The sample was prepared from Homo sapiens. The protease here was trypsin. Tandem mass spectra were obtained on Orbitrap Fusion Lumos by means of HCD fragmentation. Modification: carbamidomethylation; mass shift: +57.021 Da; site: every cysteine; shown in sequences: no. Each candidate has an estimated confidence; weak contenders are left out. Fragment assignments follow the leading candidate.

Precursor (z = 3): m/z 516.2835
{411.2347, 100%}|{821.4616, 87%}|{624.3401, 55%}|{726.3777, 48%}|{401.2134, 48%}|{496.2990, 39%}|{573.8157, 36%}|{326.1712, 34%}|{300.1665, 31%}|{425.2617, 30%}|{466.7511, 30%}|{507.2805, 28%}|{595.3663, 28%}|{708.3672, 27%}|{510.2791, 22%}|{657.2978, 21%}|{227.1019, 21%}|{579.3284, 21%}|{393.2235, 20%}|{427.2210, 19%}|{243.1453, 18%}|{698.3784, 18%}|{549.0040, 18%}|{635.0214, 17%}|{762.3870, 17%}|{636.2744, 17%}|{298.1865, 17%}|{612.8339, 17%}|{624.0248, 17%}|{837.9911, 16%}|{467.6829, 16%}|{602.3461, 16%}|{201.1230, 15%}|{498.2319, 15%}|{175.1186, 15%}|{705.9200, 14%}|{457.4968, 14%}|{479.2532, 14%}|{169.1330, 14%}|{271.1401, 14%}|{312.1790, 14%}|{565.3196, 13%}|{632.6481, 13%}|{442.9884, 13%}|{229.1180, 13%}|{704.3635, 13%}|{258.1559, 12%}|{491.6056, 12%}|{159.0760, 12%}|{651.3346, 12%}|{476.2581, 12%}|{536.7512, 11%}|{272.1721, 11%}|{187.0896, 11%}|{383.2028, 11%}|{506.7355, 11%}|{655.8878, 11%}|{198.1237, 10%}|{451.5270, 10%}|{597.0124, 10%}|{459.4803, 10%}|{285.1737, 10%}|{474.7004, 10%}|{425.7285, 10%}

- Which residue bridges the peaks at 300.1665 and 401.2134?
  The gap amounts to 101.0469; the matching residue is threonine (T) at residue mass 101.0477.

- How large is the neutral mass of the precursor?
  1545.829 Da; that is (m/z − 1.00728) times 3.

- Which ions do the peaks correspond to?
  411.2347 (y7²⁺), 821.4616 (y7), 624.3401 (y11²⁺), 726.3777 (b6), 401.2134 (b3), 496.2990 (y4), 573.8157 (y10²⁺), 326.1712 (int PVE), 300.1665 (b2), 425.2617 (y3), 466.7511 (y8-H2O²⁺), 595.3663 (y5), 708.3672 (b6-H2O), 510.2791 (precursor-H2O³⁺), 227.1019 (int EP), 579.3284 (b5-H2O), 427.2210 (int TPVE), 698.3784 (a6), 298.1865 (y5²⁺), 201.1230 (int VE-CO), 175.1186 (y1), 312.1790 (y2), 229.1180 (int VE), 651.3346 (int PVEPEV), 272.1721 (a2), 383.2028 (b3-H2O)

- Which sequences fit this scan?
  GK[GG]TPVEPEVAIHR - high

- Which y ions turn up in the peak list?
  y1, y2, y3, y4, y5, y7, y10 and y11.

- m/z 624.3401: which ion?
  The m/z 624.3401 peak is y11²⁺, meaning the last 11 residues (TPVEPEVAIHR), charge 2+.

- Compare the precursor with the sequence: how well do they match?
  Calculated m/z: 516.2827; error: +1.5 ppm.